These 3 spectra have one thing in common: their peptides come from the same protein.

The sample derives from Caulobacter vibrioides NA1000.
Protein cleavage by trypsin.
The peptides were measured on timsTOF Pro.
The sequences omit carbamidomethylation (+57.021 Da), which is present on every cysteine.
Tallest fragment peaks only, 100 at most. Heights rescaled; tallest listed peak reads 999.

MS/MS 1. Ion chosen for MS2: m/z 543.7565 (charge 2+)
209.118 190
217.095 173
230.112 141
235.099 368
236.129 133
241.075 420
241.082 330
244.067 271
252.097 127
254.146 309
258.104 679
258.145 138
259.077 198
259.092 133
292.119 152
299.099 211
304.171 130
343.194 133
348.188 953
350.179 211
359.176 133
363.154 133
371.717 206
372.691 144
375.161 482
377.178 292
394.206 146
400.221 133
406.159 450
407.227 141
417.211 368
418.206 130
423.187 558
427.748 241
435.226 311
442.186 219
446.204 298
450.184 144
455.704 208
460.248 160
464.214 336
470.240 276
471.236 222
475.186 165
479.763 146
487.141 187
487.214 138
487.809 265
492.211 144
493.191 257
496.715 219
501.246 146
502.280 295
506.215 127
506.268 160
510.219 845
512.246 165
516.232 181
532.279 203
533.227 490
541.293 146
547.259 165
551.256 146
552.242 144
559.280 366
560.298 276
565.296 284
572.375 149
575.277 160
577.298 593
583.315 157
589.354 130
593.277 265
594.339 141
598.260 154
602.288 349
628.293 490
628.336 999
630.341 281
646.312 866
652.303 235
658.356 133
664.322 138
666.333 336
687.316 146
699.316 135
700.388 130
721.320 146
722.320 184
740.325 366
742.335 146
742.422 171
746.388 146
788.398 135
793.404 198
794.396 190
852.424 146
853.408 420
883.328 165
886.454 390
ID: SFISAASFQE 0.98
Interpreted peaks: b3 at 348.188, b7-H2O at 646.312, y4 at 510.219, y2-H2O at 258.104, b6 at 577.298, y3 at 423.187, y3-NH3 at 406.159, b4-H2O at 417.211, b6-H2O at 559.280, b4 at 435.226, y4-NH3 at 493.191, y6 at 652.303, b2-H2O at 217.095, b5 at 506.268, y7-H2O at 721.320, y8 at 852.424, y4-H2O at 492.211, int(SAA) at 230.112, a4 at 407.227, b7 at 664.322, y2-NH3 at 259.092

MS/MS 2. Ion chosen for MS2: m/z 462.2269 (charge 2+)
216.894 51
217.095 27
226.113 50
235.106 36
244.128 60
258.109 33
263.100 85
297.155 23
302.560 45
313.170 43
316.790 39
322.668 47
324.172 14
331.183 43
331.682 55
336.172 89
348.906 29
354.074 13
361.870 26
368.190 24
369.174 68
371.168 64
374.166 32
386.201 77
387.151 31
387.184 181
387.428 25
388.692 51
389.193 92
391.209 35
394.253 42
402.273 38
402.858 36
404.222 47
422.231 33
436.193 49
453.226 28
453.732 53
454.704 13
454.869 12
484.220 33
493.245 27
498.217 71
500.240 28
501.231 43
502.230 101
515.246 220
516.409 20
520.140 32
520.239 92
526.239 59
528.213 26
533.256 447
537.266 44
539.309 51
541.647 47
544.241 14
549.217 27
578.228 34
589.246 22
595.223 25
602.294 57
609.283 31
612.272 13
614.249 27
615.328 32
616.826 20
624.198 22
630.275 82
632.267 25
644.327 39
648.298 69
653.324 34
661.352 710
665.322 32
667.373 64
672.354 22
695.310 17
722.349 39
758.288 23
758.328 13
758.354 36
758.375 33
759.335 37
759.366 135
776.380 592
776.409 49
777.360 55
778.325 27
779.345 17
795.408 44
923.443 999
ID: FDKEQEK 0.98
Interpreted peaks: precursor at 923.443, y5 at 661.352, y6 at 776.380, y4 at 533.256, y4-H2O at 515.246, y3-NH3 at 387.184, b4-H2O at 502.230, b4 at 520.239, b2 at 263.100, y3-H2O at 386.201, b5 at 648.298, int(DK) at 244.128, y6 2+ at 388.692, y5-NH3 2+ at 322.668, y5 2+ at 331.183, int(DKEQ) at 501.231, y5-NH3 at 644.327, b6-H2O at 759.335, a2 at 235.106, int(EQ) at 258.109, y6-H2O at 758.375, b3-NH3 at 374.166, int(EQE) at 387.151, precursor-H2O 2+ at 453.226

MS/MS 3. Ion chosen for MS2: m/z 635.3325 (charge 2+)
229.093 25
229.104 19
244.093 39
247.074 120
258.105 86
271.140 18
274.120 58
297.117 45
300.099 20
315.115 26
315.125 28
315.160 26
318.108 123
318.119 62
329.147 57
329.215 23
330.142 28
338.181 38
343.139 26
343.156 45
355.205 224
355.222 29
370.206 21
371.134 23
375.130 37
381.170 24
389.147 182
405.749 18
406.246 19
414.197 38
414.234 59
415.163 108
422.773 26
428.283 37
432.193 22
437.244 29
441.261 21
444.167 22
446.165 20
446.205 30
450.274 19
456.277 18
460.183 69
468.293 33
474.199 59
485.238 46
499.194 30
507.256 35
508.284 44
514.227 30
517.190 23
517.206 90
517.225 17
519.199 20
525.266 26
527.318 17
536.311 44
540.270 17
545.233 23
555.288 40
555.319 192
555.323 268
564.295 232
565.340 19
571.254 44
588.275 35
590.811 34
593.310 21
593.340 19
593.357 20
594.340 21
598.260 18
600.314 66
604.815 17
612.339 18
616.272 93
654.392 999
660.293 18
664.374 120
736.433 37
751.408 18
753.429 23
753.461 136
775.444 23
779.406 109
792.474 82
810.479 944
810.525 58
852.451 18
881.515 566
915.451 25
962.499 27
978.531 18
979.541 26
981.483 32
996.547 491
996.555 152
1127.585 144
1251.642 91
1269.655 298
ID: AAMDAGVVSLHAK 0.99
Interpreted peaks: y6 at 654.392, y8 at 810.479, y9 at 881.515, y10 at 996.547, precursor at 1269.655, y5 at 555.323, y11 2+ at 564.295, y3 at 355.205, b4 at 389.147, y11 at 1127.585, y7 at 753.461, int(AMD) at 318.108, int(MD) at 247.074, b7 at 616.272, b6 at 517.206, y8-H2O at 792.474, b5 at 460.183, b3 at 274.120, y11-H2O 2+ at 555.288, int(DAG) at 244.093, y3-NH3 at 338.181, int(MDAG) at 375.130, y7-NH3 at 736.433, a7 at 588.275, y12-H2O 2+ at 590.811, y4 at 468.293, b6-H2O at 499.194, b10 at 915.451, b4-H2O at 371.134, a5 at 432.193, y9 2+ at 441.261, y10-H2O at 978.531, y8 2+ at 405.749, b7-H2O at 598.260

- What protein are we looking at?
  DNA-directed RNA polymerase subunit beta' (rpoC, Q9AAU1).

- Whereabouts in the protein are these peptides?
  AAMDAGVVSLHAK (537-549), FDKEQEK (1281-1287), SFISAASFQE (1314-1323).

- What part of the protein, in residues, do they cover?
  30 of 1396 amino acid residues (2%).